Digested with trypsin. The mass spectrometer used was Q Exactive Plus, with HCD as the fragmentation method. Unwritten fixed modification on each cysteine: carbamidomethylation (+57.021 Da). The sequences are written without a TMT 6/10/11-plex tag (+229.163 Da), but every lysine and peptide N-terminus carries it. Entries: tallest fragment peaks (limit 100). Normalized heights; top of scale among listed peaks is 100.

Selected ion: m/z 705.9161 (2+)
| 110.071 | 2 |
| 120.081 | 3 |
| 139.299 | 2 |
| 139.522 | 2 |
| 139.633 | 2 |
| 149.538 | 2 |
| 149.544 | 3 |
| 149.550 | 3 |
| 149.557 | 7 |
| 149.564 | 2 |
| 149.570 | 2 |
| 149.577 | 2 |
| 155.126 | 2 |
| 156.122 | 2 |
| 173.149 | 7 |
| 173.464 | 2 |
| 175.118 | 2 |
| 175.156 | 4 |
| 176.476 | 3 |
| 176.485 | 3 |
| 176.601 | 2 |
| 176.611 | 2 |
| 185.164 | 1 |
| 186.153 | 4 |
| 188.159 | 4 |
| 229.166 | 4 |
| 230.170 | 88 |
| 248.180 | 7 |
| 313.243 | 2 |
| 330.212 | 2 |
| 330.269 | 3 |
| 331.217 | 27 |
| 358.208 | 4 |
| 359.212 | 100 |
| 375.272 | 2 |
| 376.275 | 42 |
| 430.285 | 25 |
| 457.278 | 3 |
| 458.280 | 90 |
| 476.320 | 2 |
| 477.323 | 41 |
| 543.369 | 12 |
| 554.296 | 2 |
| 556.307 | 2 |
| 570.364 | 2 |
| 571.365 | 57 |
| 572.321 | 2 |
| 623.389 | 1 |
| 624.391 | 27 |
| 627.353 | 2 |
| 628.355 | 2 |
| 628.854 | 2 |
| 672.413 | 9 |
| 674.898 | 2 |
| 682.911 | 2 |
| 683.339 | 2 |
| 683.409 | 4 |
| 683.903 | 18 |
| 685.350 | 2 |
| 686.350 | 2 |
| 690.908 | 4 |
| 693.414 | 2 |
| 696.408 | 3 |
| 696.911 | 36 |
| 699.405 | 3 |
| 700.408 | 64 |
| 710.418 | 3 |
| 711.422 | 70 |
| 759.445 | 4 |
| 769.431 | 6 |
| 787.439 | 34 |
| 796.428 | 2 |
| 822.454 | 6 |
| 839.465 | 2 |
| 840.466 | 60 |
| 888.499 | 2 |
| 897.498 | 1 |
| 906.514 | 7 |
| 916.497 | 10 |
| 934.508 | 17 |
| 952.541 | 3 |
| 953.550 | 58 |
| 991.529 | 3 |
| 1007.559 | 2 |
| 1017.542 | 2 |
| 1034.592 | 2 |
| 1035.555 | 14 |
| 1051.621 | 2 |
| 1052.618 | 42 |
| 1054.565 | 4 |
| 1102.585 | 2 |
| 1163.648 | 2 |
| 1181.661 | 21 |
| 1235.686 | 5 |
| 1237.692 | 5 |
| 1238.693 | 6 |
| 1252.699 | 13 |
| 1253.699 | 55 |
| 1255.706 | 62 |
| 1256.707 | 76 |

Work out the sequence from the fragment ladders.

The precursor ion (m/z 705.9161, charge 2+) has a neutral mass of 1409.818 Da.

y series, read from the C-terminus, beginning at water plus a proton (19.018):
y1 376.275: +357.257 = K(+229.16)
y2 477.323: +101.048 = T
y3 624.391: +147.068 = F
y4 711.422: +87.031 = S
y5 840.466: +129.044 = E
y6 953.550: +113.084 = L/I
y7 1052.618: +99.068 = V
Subtract the last y ion from the whole peptide (MH+): 358.21 = E with the terminal +229.16

b series (read from the N-terminus; start 1.007, a proton):
b1 359.212: +358.205 = E with the terminal +229.16
b2 458.280: +99.068 = V
b3 571.365: +113.085 = L/I
b4 700.408: +129.043 = E
b5 787.439: +87.031 = S
b6 934.508: +147.069 = F
b7 1035.555: +101.047 = T
(MH+ - H2O) less the final b ion: 357.26 = K(+229.16)

EVIESFTK, calculated mass 1409.817 Da, is the peptide that was matched. The mass differences alone cannot distinguish L from I.

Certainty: confident, 99%
Fragment ions:
376.28 y1 +K
477.32 y2 +T
624.39 y3 +F
711.42 y4 +S
840.47 y5 +E
953.55 y6 +I
1052.62 y7 +V
359.21 b1 +E
458.28 b2 +V
571.37 b3 +I
700.41 b4 +E
787.44 b5 +S
934.51 b6 +F
1035.56 b7 +T
693.41 y4-18
822.45 y5-18
769.43 b5-18
916.50 b6-18
1017.54 b7-18
331.22 a1
430.29 a2
543.37 a3
672.41 a4
759.45 a5
906.51 a6
1007.56 a7
696.91 parent-18^2
120.08 imm F
230.17 intact tag